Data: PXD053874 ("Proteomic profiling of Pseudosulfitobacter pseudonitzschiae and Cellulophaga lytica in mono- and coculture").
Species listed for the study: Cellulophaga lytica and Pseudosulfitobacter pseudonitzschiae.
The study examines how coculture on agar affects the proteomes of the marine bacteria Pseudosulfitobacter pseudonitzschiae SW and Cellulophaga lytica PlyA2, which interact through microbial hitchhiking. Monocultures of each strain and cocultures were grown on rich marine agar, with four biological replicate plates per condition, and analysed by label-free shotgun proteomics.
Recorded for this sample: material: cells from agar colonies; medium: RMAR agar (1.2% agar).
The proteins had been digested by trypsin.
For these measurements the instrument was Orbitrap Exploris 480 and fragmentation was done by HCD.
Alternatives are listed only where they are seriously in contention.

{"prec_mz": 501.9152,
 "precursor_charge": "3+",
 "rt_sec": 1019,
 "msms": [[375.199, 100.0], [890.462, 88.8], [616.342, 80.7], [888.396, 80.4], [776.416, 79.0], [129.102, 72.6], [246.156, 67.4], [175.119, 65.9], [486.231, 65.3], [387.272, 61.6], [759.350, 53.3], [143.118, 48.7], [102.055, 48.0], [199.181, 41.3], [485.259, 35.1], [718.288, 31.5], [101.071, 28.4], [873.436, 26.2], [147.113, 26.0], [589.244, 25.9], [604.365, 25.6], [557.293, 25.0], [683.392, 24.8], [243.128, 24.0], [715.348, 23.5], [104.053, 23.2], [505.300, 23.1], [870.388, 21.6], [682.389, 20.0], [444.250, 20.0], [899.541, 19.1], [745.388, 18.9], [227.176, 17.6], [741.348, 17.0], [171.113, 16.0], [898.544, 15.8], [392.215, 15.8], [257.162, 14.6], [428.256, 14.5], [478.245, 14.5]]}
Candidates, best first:
1. GLKEESDELQEAR (very high, 99%)
Molecular formula: C61H102N18O26
Theoretical neutral mass: 1502.7213 Da
Protein match: Outer membrane protein assembly complex, YaeT protein (Celly_1946, F0RD67)
Protein positions: 656-668
Species: Cellulophaga lytica
Precursor neutral mass: 1502.724 Da
Labelled peaks:
101.071	Q immonium
102.055	E immonium
143.118	a2
171.113	b2
175.119	y1
243.128	y4-18(2+)
246.156	y2
375.199	y3
428.256	b4
486.231	y4-17
557.293	b5
616.342	y5
715.348	y12-17(2+)
741.348	b7-18
745.388	y6
759.350	b7
870.388	b8-18
888.396	b8